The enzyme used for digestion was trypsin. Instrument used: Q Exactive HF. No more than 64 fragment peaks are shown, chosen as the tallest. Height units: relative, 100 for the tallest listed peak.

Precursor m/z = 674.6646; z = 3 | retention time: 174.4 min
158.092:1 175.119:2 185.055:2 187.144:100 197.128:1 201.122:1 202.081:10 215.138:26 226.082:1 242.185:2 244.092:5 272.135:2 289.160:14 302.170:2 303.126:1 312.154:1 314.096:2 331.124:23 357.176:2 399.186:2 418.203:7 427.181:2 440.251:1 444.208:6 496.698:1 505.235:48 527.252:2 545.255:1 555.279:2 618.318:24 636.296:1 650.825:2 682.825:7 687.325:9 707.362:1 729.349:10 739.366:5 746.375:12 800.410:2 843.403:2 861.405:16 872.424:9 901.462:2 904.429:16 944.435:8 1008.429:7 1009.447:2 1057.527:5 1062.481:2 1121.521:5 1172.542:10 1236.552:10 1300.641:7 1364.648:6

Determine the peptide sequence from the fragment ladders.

Taking the precursor at m/z 674.6646 with its charge of 3+, we get a neutral mass of 2020.972 Da.

With water plus a proton (19.018) as the starting point, the y ladder from the C-terminus reads:
y1 175.119: +156.101 = R
y ion 289.160: +114.041 = maybe N, or G + G
y ion 418.203: +129.043 = E
y ion 505.235: +87.032 = S
y ion 618.318: +113.083 = L/I
y ion 746.375: +128.057 = Q
y ion 861.405: +115.030 = D
y ion 1008.429: +147.024 = M(+15.99)
y ion 1121.521: +113.092 = L/I
y ion 1236.552: +115.031 = D
y ion 1364.648: +128.096 = K
Beyond the last y ion, up to the whole peptide (MH+): 657.33 = residues not identified by this step

The b ladder begins at 1.007 (a proton) and is read from the N-terminus:
b ion 545.255: +544.248 = residues not identified by this step
b ion 901.462: +356.207 = residues not identified by this step

The complement of y 1364.648 lies 113.08 from b 545.255: L/I

That gives (544.248 Da)LKDLM(ox)DQLSE(114.041 Da)R; these steps do not settle the rest. L stands for leucine or isoleucine, which have the same mass.

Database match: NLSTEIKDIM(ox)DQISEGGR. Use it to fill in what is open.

544.248 Da is NLSTE, whose residues add up to 544.249.
114.041 Da is GG, whose residues add up to 114.043.
Peptide mass: 2020.974 Da (calculated).

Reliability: fairly confident
Peaks accounted for: y5 505.235 | y6 618.318 | SEGG internal 331.124 | y8 861.405 | y3 289.160 | y7 746.375 | y11 1236.552 | y7-NH3 729.349 | y9-CH4SO 944.435 | y9 1008.429 | y4 418.203 | y12-CH4SO 1300.641 | y12^2 682.825 | DQIS internal 444.208 | y12 1364.648 | y10-CH4SO 1057.527 | DQ internal 244.092 | y10 1121.521 | y13^2 739.366 | IK internal 242.185 | b4-NH3 399.186 | y12-CH4SO^2 650.825 | y1 175.119 | y3-NH3 272.135 | DQI internal 357.176 | b8 901.462 | LST internal 302.170 | LS internal 201.122 | b5 545.255 | y1-NH3 158.092